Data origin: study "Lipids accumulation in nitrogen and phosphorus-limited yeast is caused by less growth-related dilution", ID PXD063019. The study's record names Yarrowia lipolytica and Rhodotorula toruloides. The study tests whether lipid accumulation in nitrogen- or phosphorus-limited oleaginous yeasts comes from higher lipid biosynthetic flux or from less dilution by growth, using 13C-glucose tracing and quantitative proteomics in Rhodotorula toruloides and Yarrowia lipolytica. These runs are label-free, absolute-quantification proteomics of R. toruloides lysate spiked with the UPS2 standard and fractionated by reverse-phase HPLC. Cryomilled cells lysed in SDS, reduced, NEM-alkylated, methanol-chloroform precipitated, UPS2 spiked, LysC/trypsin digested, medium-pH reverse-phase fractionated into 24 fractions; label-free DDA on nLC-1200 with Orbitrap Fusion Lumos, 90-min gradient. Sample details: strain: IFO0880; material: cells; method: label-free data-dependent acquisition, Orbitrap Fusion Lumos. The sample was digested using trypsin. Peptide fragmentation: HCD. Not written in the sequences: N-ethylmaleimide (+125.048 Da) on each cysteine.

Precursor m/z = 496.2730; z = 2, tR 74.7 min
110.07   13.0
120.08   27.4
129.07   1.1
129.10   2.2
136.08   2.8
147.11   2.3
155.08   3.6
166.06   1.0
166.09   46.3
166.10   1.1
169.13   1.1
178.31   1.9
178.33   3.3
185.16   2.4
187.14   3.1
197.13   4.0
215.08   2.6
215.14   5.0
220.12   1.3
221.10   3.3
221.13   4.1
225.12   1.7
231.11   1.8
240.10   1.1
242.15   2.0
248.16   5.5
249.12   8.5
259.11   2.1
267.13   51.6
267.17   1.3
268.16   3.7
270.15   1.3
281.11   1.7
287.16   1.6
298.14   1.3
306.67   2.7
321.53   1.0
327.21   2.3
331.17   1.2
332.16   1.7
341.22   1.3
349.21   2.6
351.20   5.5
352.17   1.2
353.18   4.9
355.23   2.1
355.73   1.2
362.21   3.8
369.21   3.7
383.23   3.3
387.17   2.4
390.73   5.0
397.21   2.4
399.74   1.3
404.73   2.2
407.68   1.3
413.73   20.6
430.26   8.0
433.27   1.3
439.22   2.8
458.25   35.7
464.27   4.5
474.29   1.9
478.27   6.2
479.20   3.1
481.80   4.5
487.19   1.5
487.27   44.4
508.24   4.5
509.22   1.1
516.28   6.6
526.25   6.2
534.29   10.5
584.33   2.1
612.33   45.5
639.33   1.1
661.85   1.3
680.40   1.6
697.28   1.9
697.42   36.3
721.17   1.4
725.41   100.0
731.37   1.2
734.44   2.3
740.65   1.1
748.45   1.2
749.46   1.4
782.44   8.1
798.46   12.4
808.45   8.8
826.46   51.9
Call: RGLMPGLTF (0.95)
Mods: none; Error: -0.6 ppm; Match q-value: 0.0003; Precursor neutral mass: 990.531 Da; Peptide ends: one end was not made by the enzyme; Order not fixed by the main ion series: R1-L3, P5-G6
Identified fragments:
mz,ion
725.41,b_7
826.46,b_8
267.13,y_2
166.09,y_1
612.33,b_6
487.27,parent-H2O²⁺
697.42,a_7
458.25,b_4
120.08,immonium F
413.73,b_8²⁺
798.46,a_8
534.29,y_5
808.45,b_8-H2O
249.12,y_2-H2O
430.26,a_4
516.28,y_5-H2O
215.14,internal LT
197.13,internal LT-H2O
362.21,y_3-H2O
268.16,internal PGL
369.21,internal PGLT
155.08,internal PG
187.14,internal LT-CO
306.67,b_6²⁺
327.21,b_3
404.73,b_8-H2O²⁺
584.33,a_6